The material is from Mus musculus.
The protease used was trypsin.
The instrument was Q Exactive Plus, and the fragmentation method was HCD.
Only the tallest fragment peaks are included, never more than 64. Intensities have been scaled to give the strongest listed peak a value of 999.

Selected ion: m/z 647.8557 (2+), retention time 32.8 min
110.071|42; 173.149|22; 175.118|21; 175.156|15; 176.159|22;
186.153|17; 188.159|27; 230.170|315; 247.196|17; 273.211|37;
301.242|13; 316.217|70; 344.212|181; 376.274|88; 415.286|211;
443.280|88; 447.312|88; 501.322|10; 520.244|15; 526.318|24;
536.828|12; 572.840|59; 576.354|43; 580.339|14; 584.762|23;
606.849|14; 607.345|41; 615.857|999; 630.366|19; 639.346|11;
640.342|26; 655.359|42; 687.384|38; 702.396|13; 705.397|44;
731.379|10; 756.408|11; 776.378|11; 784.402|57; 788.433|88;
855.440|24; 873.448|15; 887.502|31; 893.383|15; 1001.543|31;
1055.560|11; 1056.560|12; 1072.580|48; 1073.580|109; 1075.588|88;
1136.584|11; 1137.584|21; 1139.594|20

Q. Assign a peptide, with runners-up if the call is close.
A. [TMT6plex]-NVM[Oxidation]EEAK[TMT6plex] (confidence 0.99)

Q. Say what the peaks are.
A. 230.17 [intact tag], 316.22 [a1], 344.21 [b1], 376.27 [y1], 415.29 [a2], 443.28 [b2], 447.31 [y2], 526.32 [b3-CH4SO], 576.35 [y3], 615.86 [parent-CH4SO^2+], 639.35 [parent-NH3^2+], 655.36 [b4-CH4SO], 687.38 [y4-H2O], 705.40 [y4], 784.40 [b5-CH4SO], 788.43 [y5-CH4SO], 855.44 [b6-CH4SO], 887.50 [y6-CH4SO]

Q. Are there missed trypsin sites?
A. There are none.